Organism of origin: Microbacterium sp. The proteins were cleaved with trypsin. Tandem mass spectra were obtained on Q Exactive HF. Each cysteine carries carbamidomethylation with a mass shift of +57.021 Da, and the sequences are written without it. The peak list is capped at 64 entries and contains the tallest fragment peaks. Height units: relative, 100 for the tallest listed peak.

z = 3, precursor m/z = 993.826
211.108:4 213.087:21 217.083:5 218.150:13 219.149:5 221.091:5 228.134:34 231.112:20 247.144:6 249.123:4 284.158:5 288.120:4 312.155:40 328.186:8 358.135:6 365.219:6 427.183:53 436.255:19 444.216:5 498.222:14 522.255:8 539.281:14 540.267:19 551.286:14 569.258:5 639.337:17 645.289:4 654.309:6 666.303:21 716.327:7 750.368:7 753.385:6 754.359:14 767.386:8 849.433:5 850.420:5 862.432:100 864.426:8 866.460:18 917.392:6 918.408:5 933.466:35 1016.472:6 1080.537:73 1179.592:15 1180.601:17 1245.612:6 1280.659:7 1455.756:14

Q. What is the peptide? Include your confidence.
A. LNPDVDLVDTLNGGEFTVFAPVDDAFAK (0.99)

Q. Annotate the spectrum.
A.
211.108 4 b2-NH3
213.087 21 internal PD
217.083 5 internal DT
218.150 13 y2
219.149 5 internal VF-CO
221.091 5 ?
228.134 34 b2
231.112 20 internal FT-H2O
247.144 6 internal VF
249.123 4 internal FT
284.158 5 ?
288.120 4 ?
312.155 40 internal PDV
328.186 8 internal VDL
358.135 6 internal NGGE
365.219 6 y3
427.183 53 internal PDVD
436.255 19 y4
444.216 5 ?
498.222 14 internal PVDDA
522.255 8 b5-NH3
539.281 14 b5
540.267 19 internal PDVDL
551.286 14 y5
569.258 5 ?
639.337 17 internal PDVDLV
645.289 4 internal PVDDAF
654.309 6 b6
666.303 21 y6
716.327 7 ?
750.368 7 b7-NH3
753.385 6 ?
754.359 14 ?
767.386 8 b7
849.433 5 b8-NH3
850.420 5 ?
862.432 100 y8
864.426 8 ?
866.460 18 b8
917.392 6 ?
918.408 5 ?
933.466 35 y9
1016.472 6 ?
1080.537 73 y10
1179.592 15 y11
1180.601 17 y11 isotope
1245.612 6 ?
1280.659 7 y12
1455.756 14 ?

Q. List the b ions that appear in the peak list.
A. b2, b5, b6, b7 and b8.

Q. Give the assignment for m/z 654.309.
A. Peak at m/z 654.309, assigned b6: the first 6 residues (LNPDVD), charge 1+.